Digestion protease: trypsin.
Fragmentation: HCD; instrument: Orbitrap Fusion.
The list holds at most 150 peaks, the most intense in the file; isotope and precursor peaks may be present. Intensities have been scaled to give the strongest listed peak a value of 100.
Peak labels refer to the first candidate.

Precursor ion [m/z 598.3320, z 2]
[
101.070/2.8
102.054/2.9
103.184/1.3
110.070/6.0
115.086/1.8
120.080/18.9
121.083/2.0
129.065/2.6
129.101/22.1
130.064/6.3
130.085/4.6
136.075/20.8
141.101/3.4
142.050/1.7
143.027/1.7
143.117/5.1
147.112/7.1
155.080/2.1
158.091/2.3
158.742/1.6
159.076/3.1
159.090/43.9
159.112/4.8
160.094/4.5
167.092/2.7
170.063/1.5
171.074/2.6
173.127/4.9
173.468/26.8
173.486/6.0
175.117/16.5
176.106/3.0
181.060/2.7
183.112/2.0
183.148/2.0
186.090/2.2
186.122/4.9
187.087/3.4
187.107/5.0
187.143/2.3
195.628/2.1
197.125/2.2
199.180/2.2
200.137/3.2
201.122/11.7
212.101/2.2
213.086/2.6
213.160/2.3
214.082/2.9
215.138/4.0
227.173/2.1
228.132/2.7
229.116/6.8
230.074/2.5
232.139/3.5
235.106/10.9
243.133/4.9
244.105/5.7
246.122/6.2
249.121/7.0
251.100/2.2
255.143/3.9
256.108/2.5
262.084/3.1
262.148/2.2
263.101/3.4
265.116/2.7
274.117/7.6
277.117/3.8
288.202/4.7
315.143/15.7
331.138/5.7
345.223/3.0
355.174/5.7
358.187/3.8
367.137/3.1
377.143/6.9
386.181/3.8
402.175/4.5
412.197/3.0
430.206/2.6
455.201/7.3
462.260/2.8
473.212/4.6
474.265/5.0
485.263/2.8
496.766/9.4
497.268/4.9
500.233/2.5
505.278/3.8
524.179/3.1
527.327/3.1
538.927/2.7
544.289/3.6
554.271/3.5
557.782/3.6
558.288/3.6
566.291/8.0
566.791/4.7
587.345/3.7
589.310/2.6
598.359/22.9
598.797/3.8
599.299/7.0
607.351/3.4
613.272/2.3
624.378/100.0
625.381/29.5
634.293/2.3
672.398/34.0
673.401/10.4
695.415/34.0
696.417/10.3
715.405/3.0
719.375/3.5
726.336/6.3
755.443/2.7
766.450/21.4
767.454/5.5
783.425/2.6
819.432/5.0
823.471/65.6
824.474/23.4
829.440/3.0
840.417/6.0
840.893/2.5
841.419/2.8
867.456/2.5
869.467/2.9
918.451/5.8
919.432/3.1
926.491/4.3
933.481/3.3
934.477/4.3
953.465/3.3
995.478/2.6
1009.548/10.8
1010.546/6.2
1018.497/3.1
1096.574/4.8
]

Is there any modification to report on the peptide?
None to report.

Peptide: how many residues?
12 amino acid residues.

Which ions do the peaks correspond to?
175.117 (y1+); 527.327 (y5+); 624.378 (y6+); 695.415 (y7+); 766.450 (y8+); 823.471 (y9+); 1009.548 (y10+); 505.278 (y10++); 1096.574 (y11+); 187.107 (b2+); 430.206 (b4+); 158.091 (y1-NH3+); 607.351 (y6-NH3+); 496.766 (y10-NH3++); 355.174 (b3-H2O+); 412.197 (b4-H2O+); 554.271 (b6-H2O+); 159.112 (a2+); 101.070 (int. GA-CO); 129.065 (int. GA); 155.080 (int. PG); 197.125 (int. PV); 244.105 (int. WG); 246.122 (int. SW-CO); 256.108 (int. SW-H2O); 274.117 (int. SW); 315.143 (int. WGA); 331.138 (int. SWG); 386.181 (int. WGAA); 402.175 (int. SWGA); 159.090 (imm(W)); 160.094 (imm(W) 13C); 497.268 (y10-NH3++ 13C); 625.381 (y6+ 13C); 696.417 (y7+ 13C); 767.454 (y8+ 13C); 824.474 (y9+ 13C); 1010.546 (y10+ 13C)

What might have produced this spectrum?
- VSWGAAPGPVVR (confident)

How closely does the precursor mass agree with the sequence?
Computed m/z 598.3327, giving -1.2 ppm error.

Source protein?
Collagen alpha-1(XII) chain (ROHU_016329, A0A498NK49), residues 1809 to 1820 (shared; other genes: 1).